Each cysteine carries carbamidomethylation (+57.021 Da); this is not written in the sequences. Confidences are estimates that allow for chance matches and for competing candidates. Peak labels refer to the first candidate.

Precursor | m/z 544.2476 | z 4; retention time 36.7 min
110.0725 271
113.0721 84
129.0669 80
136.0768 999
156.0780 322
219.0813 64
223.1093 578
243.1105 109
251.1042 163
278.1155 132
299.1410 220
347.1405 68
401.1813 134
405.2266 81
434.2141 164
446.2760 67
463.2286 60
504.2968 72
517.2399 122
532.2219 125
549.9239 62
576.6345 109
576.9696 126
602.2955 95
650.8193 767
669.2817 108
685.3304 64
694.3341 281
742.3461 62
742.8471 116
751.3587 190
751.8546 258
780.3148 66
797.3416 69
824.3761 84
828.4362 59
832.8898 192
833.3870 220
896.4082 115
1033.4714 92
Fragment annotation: imm(Y) at 136.08; y12++ at 650.82; int SY-CO at 223.11; y1 at 156.08; y13++ at 694.33; imm(H) at 110.07; y14++ iso1 at 751.85; y15++ iso1 at 833.39; y15++ at 832.89; y14++ at 751.36; y12+++ at 434.21; int SY at 251.10; y4 at 401.18; int YN at 278.12; y5 at 532.22; y9++ at 517.24; y14-NH3++ at 742.85; y8 at 896.41; y2 at 243.11; y6 at 669.28; y11++ at 602.30; y9 at 1033.47; y15-NH3++ at 824.38; int PGLH at 405.23; b2 at 129.07; int PGLHV at 504.30; y7 at 797.34; b4 at 347.14; y7-NH3 at 780.31; y13-H2O++ at 685.33; int MS at 219.08; y14-H2O++ at 742.35; y13+++ at 463.23
Peptide matches: {"AGMSYYNSPGLHVQHMGTSH": "99%"}
Formula: C93H136N28O29S2; Precursor mass error: +6.6 ppm; Cleavages seen: 15 of 19; Protein: Coiled-coil domain-containing protein 6 (CCDC6, Q16204); Position in protein: 388-407; Organism: Homo sapiens; Order not fixed by the main ion series: A1-G2, M3-S4, G10-L11, G17-T18

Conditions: The specimen is from Homo sapiens. Fragment ions were generated by HCD.